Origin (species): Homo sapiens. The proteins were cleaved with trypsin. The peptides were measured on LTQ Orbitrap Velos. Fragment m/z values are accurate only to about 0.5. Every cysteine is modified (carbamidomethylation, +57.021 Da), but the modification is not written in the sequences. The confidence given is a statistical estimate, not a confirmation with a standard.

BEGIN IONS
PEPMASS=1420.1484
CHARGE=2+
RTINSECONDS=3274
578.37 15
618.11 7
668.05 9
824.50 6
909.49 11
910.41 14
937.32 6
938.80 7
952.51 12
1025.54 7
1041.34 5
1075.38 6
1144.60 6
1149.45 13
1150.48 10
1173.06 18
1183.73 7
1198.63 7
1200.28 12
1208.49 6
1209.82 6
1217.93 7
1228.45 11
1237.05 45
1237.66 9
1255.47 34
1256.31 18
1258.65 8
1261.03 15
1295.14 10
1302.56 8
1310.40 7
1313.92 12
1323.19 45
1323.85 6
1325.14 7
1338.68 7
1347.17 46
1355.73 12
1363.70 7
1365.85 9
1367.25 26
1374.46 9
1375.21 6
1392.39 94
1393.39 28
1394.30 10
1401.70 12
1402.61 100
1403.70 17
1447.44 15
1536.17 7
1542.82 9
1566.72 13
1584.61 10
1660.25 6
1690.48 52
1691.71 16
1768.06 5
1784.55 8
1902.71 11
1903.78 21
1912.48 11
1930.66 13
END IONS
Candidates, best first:
* GHGDSVDQLCWHPSNPDLFVTASGDK 99%
PTMs: only the fixed ones
Monoisotopic mass: 2838.2668 Da
Error: +5.5 ppm
Intensity explained: 53%
Bond coverage: 12 of 25
Protein: THO complex subunit 3 (THOC3, Q96J01)
Residues: 97-122
Organism: Homo sapiens
Neutral mass: 2838.282 Da
Order not shown by the fragments: G1-H2, G3-D4, S5-D7, Q8-L9, C10-W11, P13-N15, P16-D17, F19-V20, T21-S23, G24-D25
Identified fragments: 578.37 y6; 668.05 b7; 824.50 y8; 909.49 b9; 937.32 y9; 1041.34 a10; 1149.45 y11; 1150.48 y11 M+1; 1237.05 y22 2+; 1255.47 b11; 1256.31 b11 M+1; 1261.03 b23 2+; 1313.92 y24-H2O 2+; 1323.19 y24 2+; 1347.17 b25 2+; 1374.46 b12-H2O; 1392.39 b12; 1393.39 b12 M+1; 1447.44 y14; 1566.72 y15-H2O; 1584.61 y15; 1690.48 b15; 1902.71 b17; 1930.66 y17